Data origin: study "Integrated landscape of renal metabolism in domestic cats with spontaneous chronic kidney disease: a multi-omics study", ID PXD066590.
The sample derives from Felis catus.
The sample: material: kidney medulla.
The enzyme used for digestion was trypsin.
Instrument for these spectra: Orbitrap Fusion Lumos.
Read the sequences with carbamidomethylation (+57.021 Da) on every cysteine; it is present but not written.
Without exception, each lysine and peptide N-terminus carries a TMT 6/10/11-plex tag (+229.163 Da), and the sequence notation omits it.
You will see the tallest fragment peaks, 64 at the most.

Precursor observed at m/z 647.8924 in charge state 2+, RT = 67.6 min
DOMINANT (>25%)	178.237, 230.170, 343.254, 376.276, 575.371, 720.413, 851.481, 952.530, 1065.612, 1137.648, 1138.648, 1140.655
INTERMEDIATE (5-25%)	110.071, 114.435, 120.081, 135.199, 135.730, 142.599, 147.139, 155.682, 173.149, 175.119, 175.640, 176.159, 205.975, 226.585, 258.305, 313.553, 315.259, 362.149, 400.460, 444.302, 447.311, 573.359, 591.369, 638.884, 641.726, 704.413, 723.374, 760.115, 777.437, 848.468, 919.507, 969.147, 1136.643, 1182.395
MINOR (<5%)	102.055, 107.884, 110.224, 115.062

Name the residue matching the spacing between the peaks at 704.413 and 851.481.
It works out to 147.068, which fits phenylalanine (F) (residue mass 147.068).

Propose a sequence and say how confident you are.
LTFEGAAK [99%]

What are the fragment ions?
230.170 -> intact tag | 952.530 -> y(7) | 343.254 -> b(1) | 376.276 -> y(1) | 851.481 -> y(6) | 720.413 -> b(4) | 575.371 -> y(4) | 315.259 -> a(1) | 638.884 -> precursor-H2O²⁺ | 444.302 -> b(2) | 777.437 -> b(5) | 848.468 -> b(6) | 704.413 -> y(5) | 591.369 -> b(3) | 447.311 -> y(2) | 919.507 -> b(7) | 120.081 -> F immonium | 573.359 -> b(3)-H2O | 102.055 -> E immonium

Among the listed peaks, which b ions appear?
b1, b2, b3, b4, b5, b6 and b7.

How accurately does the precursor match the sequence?
Theory gives m/z 647.8922; the error is then +0.3 ppm.